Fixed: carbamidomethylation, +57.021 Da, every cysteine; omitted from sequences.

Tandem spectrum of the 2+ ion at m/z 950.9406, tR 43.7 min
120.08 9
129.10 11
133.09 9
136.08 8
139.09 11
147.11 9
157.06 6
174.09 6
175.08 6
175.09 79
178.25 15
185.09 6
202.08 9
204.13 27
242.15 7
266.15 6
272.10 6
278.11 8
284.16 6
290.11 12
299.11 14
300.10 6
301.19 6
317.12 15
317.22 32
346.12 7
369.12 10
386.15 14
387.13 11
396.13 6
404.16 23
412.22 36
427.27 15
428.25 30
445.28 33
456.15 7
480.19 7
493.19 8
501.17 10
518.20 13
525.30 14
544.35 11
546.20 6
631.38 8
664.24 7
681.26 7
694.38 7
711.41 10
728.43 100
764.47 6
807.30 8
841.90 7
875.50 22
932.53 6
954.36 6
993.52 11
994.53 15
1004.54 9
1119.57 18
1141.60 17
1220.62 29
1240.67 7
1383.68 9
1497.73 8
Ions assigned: y1 +K = 147.11; y2 +G = 204.13; y3 +L = 317.22; y4 +Q = 445.28; y5 +V = 544.35; y6 +S = 631.38; y7 +P = 728.43; y8 +F = 875.50; y9 +E = 1004.54; y10 +D = 1119.57; y11 +T = 1220.62; y12 +Y = 1383.68; y13 +N = 1497.73; b2 +NS = 202.08; b3 +W[Oxidation] = 404.16; b4 +N = 518.20; b5 +Y = 681.26; y1-H2O = 129.10; y4-H2O = 427.27; y4-NH3 = 428.25; y7-NH3 = 711.41; b3-H2O = 386.15; b3-NH3 = 387.13; b4-NH3 = 501.17; b5-NH3 = 664.24; a2 = 174.09; internal-PS = 185.09; internal-QL = 242.15; internal-PSV-H2O = 266.15; internal-SW[Oxidation]-H2O = 272.10; internal-NY = 278.11; internal-PSV = 284.16; internal-SW[Oxidation] = 290.11; internal-W[Oxidation]N = 317.12; internal-TDE = 346.12; internal-PSVQ = 412.22; internal-W[Oxidation]NY = 480.19; internal-TDEF = 493.19; internal-PSVQL = 525.30; Imm-F = 120.08; Imm-Y = 136.08
Call: NSW[Oxidation]NYTDEFPSVQLGK
Est. probability: 90%
Modifications: oxidation on W3
Elemental formula: C85H121N21O29
Share of listed intensity explained: 70%
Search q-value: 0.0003
Observed mass: 1899.867 Da
Order not shown by the fragments: N1-S2

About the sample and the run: The biological source of the sample is Prevotella intermedia ATCC 25611 = DSM 20706. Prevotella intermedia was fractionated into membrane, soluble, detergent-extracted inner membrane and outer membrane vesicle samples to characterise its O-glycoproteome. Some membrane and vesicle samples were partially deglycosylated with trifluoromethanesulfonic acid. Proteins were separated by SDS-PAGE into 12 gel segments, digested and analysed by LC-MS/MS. Conditions of this sample: strain: ATCC 25611. Enzyme used for proteolysis: trypsin. Instrument | Orbitrap Fusion Lumos.